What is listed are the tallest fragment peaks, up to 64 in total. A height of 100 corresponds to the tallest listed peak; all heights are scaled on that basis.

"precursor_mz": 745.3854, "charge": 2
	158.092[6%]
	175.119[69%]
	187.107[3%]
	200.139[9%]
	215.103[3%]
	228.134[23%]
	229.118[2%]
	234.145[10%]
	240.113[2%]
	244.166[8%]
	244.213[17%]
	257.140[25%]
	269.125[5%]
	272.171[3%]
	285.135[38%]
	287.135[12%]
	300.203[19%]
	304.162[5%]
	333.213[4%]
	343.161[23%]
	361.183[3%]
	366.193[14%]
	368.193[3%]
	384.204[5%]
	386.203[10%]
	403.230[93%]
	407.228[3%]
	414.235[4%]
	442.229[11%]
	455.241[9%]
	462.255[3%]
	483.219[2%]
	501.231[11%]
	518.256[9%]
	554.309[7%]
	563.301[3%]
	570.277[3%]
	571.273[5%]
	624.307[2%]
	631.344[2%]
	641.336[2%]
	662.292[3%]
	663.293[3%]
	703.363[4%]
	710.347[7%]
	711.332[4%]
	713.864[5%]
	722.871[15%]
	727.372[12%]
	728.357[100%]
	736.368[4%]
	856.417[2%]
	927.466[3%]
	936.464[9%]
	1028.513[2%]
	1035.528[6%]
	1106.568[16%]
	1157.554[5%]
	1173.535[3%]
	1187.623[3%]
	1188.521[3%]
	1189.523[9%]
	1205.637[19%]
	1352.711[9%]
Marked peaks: 285.135 = b2 | 257.140 = a2 | 1205.637 = y12 | 1106.568 = y11 | 366.193 = b3-H2O | 287.135 = int(TNA) | 234.145 = y2 | 455.241 = b4 | 1352.711 = y13 | 936.464 = y9 | 554.309 = b5 | 1035.528 = y10 | 384.204 = b3 | 269.125 = int(TNA-H2O) | 1157.554 = b11 | 333.213 = y3 | 1187.623 = y12-H2O | 563.301 = y5 | 570.277 = b11-H2O++ | 462.255 = y4 | 927.466 = b9 | 641.336 = b6 | 1028.513 = b10 | 856.417 = b8
Peptide: HFVAVSTNATEVSK, probability 99%
Modifications: none; Molecular formula: C65H104N18O22; Monoisotopic mass: 1488.7573 Da; Intensity explained: 29%; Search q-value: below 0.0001; Protein's organism: Entamoeba histolytica

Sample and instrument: Species of origin: Entamoeba histolytica HM-1:IMSS. Recorded for this sample: strain: HM-1:IMSS; material: trophozoites; genotype: empty vector (pEhEx-HA mock); treatment: DSP crosslinking; medium: BIS medium; extract: anti-HA co-immunoprecipitation eluate. Proteolytic enzyme: trypsin. The instrument was Orbitrap Fusion Lumos.